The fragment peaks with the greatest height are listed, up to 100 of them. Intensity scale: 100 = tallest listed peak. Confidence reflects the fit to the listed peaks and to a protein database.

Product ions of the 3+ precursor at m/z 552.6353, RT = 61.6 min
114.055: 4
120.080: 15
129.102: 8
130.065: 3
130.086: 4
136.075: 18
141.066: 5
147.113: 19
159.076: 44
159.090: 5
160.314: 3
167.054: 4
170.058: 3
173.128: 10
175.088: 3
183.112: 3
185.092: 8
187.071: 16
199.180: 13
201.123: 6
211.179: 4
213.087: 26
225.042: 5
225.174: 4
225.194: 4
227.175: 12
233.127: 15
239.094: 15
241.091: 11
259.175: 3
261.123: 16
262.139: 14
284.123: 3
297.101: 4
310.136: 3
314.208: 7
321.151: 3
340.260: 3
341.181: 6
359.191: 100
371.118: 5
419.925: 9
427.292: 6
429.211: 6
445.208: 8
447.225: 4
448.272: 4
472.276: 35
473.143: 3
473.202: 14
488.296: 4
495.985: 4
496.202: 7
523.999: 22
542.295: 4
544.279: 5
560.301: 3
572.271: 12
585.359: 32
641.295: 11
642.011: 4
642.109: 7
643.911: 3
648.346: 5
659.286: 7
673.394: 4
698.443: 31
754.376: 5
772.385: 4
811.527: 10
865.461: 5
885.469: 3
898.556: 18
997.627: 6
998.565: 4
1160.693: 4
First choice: DAPDPYVSLLLLPDK (prob. 0.99)
Modified residues: none | Error: +1.4 ppm | Backbone bonds with an ion: 12 of 14 | Residues whose order the peaks leave open: D1-A2, D4-P5
Annotated peaks:
mz,ion
359.191,y3+
159.076,a2+
472.276,y4+
585.359,y5+
698.443,y6+
213.087,int(PD)
147.113,y1+
136.075,Imm-Y
898.556,y8+
187.071,b2+
261.123,int(PY)
233.127,int(PY-CO)
473.202,int(PDPY)
262.139,y2+
199.180,int(LL-CO)
227.175,int(LL)
572.271,int(PDPYV)
811.527,y7+
173.128,int(SL-CO)
185.092,int(PD-CO)
129.102,y1-H2O+
314.208,int(SLL)
496.202,b5+
997.627,y9+
201.123,int(SL)
341.181,y3-H2O+
427.292,int(SLLL)
673.394,int(PYVSLL)
447.225,int(PYVS)
130.086,y1-NH3+
1160.693,y10+
340.260,int(LLL)
183.112,int(SL-H2O)
284.123,b3+

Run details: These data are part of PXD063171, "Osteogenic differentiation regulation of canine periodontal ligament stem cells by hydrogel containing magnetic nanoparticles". Species sampled: Canis lupus lupus. Sample details: material: periodontal ligament stem cells. Protease for the digest: trypsin. Analysis was carried out on Q Exactive.